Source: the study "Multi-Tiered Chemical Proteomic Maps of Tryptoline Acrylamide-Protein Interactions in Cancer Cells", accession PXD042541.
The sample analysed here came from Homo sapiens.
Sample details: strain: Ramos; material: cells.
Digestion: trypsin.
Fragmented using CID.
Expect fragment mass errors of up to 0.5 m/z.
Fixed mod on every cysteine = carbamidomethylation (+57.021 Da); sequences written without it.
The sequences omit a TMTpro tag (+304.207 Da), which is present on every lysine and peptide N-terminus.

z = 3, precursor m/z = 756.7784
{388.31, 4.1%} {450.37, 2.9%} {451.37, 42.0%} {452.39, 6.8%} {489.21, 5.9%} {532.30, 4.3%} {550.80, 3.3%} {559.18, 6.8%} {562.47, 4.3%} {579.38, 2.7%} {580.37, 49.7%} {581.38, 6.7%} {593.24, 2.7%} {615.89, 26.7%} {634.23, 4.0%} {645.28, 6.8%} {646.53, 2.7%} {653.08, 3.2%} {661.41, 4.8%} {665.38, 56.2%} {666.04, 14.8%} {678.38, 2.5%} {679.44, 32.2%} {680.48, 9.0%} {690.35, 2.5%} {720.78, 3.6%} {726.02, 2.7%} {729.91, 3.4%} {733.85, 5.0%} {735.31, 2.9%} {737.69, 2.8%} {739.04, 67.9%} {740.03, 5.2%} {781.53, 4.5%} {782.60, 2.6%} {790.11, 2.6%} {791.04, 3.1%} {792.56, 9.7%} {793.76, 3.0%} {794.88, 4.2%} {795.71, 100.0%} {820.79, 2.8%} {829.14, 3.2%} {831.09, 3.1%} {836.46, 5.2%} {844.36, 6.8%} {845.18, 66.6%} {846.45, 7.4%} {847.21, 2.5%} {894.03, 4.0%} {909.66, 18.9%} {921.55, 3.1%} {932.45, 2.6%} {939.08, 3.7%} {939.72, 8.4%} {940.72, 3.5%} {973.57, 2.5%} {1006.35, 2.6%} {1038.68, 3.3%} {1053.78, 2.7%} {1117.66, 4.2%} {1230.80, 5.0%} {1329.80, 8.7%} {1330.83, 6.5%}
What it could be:
1. NILNENDIVFIVEK	99%
Formula: C91[13C]14H172N20[15N]4O30 | Intensity explained: 77% | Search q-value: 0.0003 | Protein: Protein zwilch homolog (ZWILCH, Q9H900) | Precursor neutral mass: 2267.313 Da | Order not fixed by the main ion series: N1-I2, L3-D7
Peak identities: 451.37 y1 | 452.39 y1 13C | 532.30 b2 | 562.47 y2-H2O | 580.37 y2 | 581.38 y2 13C | 615.89 b8++ | 665.38 b9++ | 679.44 y3 | 680.48 y3 13C | 739.04 b10++ | 792.56 y4 | 793.76 y4 13C | 795.71 b11++ | 845.18 b12++ | 909.66 b13++ | 939.72 y5 | 940.72 y5 13C | 1038.68 y6 | 1117.66 b7 | 1230.80 b8 | 1329.80 b9 | 1330.83 b9 13C